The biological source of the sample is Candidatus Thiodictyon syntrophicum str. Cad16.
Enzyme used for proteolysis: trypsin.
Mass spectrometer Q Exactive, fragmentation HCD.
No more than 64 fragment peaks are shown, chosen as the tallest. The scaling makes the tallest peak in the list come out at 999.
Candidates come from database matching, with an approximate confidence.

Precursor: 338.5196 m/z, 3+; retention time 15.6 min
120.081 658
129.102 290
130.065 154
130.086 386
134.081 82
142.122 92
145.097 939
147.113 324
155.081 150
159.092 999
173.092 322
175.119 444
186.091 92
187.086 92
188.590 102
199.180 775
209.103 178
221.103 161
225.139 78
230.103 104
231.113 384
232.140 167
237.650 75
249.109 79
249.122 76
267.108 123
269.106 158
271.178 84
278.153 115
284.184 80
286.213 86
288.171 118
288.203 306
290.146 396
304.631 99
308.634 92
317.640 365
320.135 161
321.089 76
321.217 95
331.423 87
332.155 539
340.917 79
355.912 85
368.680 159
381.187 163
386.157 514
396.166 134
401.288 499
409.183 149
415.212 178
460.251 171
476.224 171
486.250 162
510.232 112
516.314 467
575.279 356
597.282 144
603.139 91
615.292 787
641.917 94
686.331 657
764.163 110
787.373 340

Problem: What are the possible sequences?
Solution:
1. IITAEAHMK	0.99

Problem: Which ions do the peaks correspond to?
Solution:
mz,ion
615.292,y5
199.180,a2
686.331,y6
130.086,y1-NH3
787.373,y7
147.113,y1
129.102,y1-H2O
415.212,y3
486.250,y4
409.183,AEAH internal
597.282,y5-H2O
278.153,y2